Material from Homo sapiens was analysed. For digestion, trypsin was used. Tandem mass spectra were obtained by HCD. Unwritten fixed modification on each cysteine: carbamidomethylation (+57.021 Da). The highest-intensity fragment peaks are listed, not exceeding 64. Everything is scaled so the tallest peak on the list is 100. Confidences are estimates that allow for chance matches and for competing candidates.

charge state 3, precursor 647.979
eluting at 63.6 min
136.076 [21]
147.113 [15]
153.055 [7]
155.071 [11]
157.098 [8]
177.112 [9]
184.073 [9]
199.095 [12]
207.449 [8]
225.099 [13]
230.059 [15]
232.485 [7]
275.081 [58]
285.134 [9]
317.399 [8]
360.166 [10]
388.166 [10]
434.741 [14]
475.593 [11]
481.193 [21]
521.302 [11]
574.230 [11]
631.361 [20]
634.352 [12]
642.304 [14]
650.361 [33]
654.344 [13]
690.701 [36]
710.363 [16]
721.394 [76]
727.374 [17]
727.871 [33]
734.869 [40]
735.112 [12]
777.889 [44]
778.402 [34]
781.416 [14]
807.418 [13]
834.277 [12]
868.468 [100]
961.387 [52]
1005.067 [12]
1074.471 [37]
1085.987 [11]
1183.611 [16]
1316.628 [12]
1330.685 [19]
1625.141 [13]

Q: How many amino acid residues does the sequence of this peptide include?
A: Residues: 16.

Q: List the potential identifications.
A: CNISHFSDIFAAREFK
Match probability: 99%

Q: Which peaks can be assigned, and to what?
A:
mz,ion
147.113,y1
225.099,int SH
275.081,b2
285.134,int HF
360.166,a3
388.166,b3
434.741,y7^2+
481.193,b8^2+
642.304,precursor-17^3+
650.361,y5
721.394,y6
777.889,y13^2+
868.468,y7
961.387,b8
1074.471,b9
1183.611,y10
1330.685,y11

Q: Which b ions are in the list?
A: b2, b3, b8 and b9.

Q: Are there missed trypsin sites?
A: 1, C-terminal to R13.

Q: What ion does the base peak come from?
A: What appears at m/z 868.468 is y7, namely the last 7 residues (FAAREFK), charge 1+.